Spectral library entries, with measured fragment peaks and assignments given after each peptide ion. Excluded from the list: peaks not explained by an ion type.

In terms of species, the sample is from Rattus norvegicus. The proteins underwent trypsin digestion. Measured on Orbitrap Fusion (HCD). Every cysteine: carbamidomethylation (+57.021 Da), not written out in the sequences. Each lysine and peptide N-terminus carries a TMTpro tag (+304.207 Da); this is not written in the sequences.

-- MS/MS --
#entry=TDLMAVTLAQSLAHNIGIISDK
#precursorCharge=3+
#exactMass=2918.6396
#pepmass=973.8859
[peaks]
181.108,"11" "internal-AH-CO";
209.103,"12" "internal-AH";
252.109,"28" "internal-HN";
305.214,"32" "tag ion";
323.146,"17" "internal-AHN";
365.194,"12" "internal-HNI";
406.262,"20" "b1";
422.214,"11" "internal-HNIG";
436.230,"10" "internal-LAHN";
451.320,"100" "y1";
521.289,"57" "b2";
566.347,"24" "y2";
634.373,"42" "b3";
650.880,"17" "y9++";
653.378,"75" "y3";
765.413,"62" "b4";
766.463,"66" "y4";
836.450,"90" "b5";
878.982,"14" "b14++";
879.545,"14" "y5";
935.518,"83" "b6";
936.003,"31" "b15++";
936.510,"59" "b15++ iso1";
936.568,"85" "y6";
992.544,"13" "b16++";
1018.554,"35" "b7-H2O";
1021.055,"13" "b17++";
1036.566,"37" "b7";
1049.651,"31" "y7";
1131.640,"24" "b8-H2O";
1149.649,"18" "b8";
1163.693,"33" "y8";
1220.688,"20" "b9";
1300.754,"15" "y9";
1348.739,"9" "b10";
1371.788,"10" "y10";
1372.790,"10" "y10 iso1"
Confidence in the match: 99%

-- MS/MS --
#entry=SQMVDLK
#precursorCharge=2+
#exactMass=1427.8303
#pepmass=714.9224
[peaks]
305.214,"41" "tag ion";
359.174,"3" "internal-QMV";
364.251,"8" "a1";
392.246,"40" "b1";
451.320,"67" "y1";
492.310,"8" "a2";
502.294,"5" "b2-H2O";
520.305,"46" "b2";
564.403,"100" "y2";
623.350,"15" "a3";
651.345,"59" "b3";
679.430,"48" "y3";
705.917,"6" "prec-H2O++";
722.419,"12" "a4";
750.413,"50" "b4";
778.499,"27" "y4";
848.415,"3" "b5-NH3";
865.440,"100" "b5";
909.539,"18" "y5";
950.529,"6" "a6";
978.524,"34" "b6";
1020.570,"5" "y6-NH3";
1037.597,"9" "y6"
Confidence in the match: 99%

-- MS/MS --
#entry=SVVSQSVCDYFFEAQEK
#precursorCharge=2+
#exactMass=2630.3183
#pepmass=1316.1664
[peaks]
120.081,"6" "F immonium";
276.065,"7" "internal-CD";
305.214,"50" "tag ion";
364.251,"7" "a1";
392.247,"52" "b1";
439.129,"8" "internal-CDY";
451.320,"100" "y1";
463.320,"19" "a2";
473.305,"6" "b2-H2O";
491.315,"52" "b2";
562.351,"9" "y2-H2O";
562.390,"8" "a3";
580.362,"29" "y2";
590.383,"46" "b3";
659.404,"7" "b4-H2O";
677.415,"27" "b4";
691.395,"9" "y3-NH3";
708.419,"15" "y3";
779.458,"28" "y4";
805.473,"21" "b5";
892.505,"19" "b6";
908.500,"15" "y5";
973.563,"10" "b7-H2O";
991.574,"9" "b7";
1055.569,"12" "y6";
1266.631,"14" "b9"
Confidence in the match: 99%